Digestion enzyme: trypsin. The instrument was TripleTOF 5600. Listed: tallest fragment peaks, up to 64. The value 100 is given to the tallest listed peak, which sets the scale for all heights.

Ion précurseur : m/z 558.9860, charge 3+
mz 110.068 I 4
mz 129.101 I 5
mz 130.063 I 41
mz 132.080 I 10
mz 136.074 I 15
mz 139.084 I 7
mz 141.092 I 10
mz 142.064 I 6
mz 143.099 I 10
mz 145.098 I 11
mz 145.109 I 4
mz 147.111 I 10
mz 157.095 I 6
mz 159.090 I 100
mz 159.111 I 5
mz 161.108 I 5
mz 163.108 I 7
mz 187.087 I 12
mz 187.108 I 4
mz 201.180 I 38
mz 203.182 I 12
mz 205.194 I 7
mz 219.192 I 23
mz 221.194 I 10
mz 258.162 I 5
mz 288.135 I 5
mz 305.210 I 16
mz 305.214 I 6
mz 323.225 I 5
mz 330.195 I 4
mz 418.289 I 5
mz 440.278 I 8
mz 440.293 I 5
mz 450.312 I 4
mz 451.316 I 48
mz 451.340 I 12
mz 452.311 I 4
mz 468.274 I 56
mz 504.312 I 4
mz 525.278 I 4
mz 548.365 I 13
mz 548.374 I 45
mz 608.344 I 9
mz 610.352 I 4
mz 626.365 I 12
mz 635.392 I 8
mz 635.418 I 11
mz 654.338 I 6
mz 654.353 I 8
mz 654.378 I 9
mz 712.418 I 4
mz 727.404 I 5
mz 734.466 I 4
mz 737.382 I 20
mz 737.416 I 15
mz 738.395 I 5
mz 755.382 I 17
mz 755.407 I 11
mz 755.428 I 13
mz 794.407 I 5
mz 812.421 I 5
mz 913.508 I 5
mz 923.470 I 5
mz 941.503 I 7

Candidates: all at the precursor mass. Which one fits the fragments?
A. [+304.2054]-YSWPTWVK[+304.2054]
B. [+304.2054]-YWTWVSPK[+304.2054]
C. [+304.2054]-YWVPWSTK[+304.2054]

B. The number of matched b and y ions is 2 for A, 7 for B and 3 for C.

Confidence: near certain, 99%
Fragment ions: {"Imm-Y": 136.074, "Imm-W": 159.090, "internal VS-CO": 159.111, "internal VS": 187.108, "internal WT": 288.135, "cleaved tag": 305.210, "a1+": 440.278, "y1+": 451.316, "b1+": 468.274, "y2+": 548.374, "a2+": 626.365, "y3+": 635.392, "b2+": 654.353, "a3+": 727.404, "y4+": 734.466, "b3-H2O+": 737.382, "b3+": 755.407, "b4-H2O+": 923.470}